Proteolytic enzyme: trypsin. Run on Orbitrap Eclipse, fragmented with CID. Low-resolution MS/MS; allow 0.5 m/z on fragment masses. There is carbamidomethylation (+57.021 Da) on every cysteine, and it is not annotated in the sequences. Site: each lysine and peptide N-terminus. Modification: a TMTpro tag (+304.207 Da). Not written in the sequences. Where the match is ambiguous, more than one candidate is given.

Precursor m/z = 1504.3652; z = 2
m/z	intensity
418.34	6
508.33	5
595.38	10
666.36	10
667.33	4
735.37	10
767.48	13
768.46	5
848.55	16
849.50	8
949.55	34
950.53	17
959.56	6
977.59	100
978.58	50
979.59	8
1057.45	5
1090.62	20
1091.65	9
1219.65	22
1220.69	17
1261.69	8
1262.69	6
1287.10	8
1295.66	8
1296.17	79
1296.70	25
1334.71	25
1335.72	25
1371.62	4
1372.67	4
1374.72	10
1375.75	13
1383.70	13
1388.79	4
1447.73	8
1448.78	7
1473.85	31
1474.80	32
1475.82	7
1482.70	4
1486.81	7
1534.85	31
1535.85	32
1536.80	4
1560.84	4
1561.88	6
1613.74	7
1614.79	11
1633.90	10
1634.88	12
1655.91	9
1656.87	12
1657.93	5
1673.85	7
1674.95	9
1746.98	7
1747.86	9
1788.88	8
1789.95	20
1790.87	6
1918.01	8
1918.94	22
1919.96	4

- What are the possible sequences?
  * LPGYLTPSQLVSLDELPLTASGK - 0.99

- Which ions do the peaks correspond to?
  y2 508.33 | y3 595.38 | y4 666.36 | y5 767.48 | y7 977.59 | y8 1090.62 | y9 1219.65 | y10 1334.71 | y11 1447.73 | y12 1534.85 | y13 1633.90 | y14 1746.98 | y22^2 1296.17 | b1 418.34 | b4 735.37 | b5 848.55 | b6 949.55 | b9 1261.69 | b10 1374.72 | b11 1473.85 | b12 1560.84 | b13 1673.85 | b14 1788.88 | b15 1918.01 | y7-H2O 959.56 | b13-H2O 1655.91 | b13-NH3 1656.87 | y4 13C 667.33 | y5 13C 768.46 | b5 13C 849.50 | b6 13C 950.53 | y7 13C 978.58 | y8 13C 1091.65 | y9 13C 1220.69 | b9 13C 1262.69 | y10 13C 1335.72 | y11 13C 1448.78 | b11 13C 1474.80 | y12 13C 1535.85 | b13-NH3 13C 1657.93 | b13 13C 1674.95 | y14 13C 1747.86

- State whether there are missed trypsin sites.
  It has none.

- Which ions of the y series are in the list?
  y2, y3, y4, y5, y7, y8, y9, y10, y11, y12, y13, y14 and y22.